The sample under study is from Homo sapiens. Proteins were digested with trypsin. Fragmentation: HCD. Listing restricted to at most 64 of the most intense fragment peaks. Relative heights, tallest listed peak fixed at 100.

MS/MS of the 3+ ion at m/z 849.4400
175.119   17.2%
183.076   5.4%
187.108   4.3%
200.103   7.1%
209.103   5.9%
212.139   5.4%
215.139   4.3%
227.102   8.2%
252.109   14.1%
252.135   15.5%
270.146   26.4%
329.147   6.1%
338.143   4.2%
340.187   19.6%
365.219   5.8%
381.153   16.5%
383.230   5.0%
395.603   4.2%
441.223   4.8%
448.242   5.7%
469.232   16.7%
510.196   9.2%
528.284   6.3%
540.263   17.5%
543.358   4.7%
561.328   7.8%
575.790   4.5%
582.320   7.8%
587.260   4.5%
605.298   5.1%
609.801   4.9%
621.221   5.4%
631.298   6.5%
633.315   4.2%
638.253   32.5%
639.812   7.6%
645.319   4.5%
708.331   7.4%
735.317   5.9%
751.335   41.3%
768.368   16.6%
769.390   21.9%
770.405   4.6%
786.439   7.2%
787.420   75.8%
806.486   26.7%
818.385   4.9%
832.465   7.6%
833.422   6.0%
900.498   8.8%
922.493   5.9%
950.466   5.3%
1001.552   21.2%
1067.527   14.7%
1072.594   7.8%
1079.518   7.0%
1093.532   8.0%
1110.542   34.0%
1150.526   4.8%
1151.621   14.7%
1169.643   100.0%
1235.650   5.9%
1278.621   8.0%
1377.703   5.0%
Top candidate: (+43.01)-AHEEQLKEAQAVPATLPELEATK, probability 99%
Elemental formula: C110H180N30O39; Calculated mass: 2545.3024 Da; Precursor mass error: -1.7 ppm; Share of listed intensity explained: 66%; Cleavages seen: 14 of 22; Source protein: Plectin (PLEC, Q15149); Organism: Homo sapiens; Observed mass: 2545.298 Da; Order not shown by the fragments: A1-H2, K7-A9, Q10-A11, P17-E18, E20-K23
Assignments:
175.119   17.2% "?"
183.076   5.4% "?"
187.108   4.3% "?"
200.103   7.1% "int(AQ)"
209.103   5.9% "?"
212.139   5.4% "?"
215.139   4.3% "int(TL)"
227.102   8.2% "int(PE)"
252.109   14.1% "b2"
252.135   15.5% "int(PAT-H2O)"
270.146   26.4% "int(PAT)"
329.147   6.1% "int(EAQ)"
338.143   4.2% "?"
340.187   19.6% "int(LPE)"
365.219   5.8% "?"
381.153   16.5% "b3"
383.230   5.0% "int(PATL)"
395.603   4.2% "?"
441.223   4.8% "?"
448.242   5.7% "y4"
469.232   16.7% "int(PELE)"
510.196   9.2% "b4"
528.284   6.3% "y10-NH3^2+"
540.263   17.5% "b9^2+"
543.358   4.7% "?"
561.328   7.8% "y5"
575.790   4.5% "?"
582.320   7.8% "?"
587.260   4.5% "?"
605.298   5.1% "?"
609.801   4.9% "?"
621.221   5.4% "b5-NH3"
631.298   6.5% "b11-NH3^2+"
633.315   4.2% "?"
638.253   32.5% "b5"
639.812   7.6% "b11^2+"
645.319   4.5% "?"
708.331   7.4% "?"
735.317   5.9% "?"
751.335   41.3% "b6"
768.368   16.6% "?"
769.390   21.9% "?"
770.405   4.6% "y7-NH3"
786.439   7.2% "?"
787.420   75.8% "y7"
806.486   26.7% "?"
818.385   4.9% "?"
832.465   7.6% "?"
833.422   6.0% "?"
900.498   8.8% "y8"
922.493   5.9% "?"
950.466   5.3% "?"
1001.552   21.2% "y9"
1067.527   14.7% "?"
1072.594   7.8% "y10"
1079.518   7.0% "b9"
1093.532   8.0% "?"
1110.542   34.0% "?"
1150.526   4.8% "?"
1151.621   14.7% "y11-H2O"
1169.643   100.0% "y11"
1235.650   5.9% "?"
1278.621   8.0% "b11"
1377.703   5.0% "b12"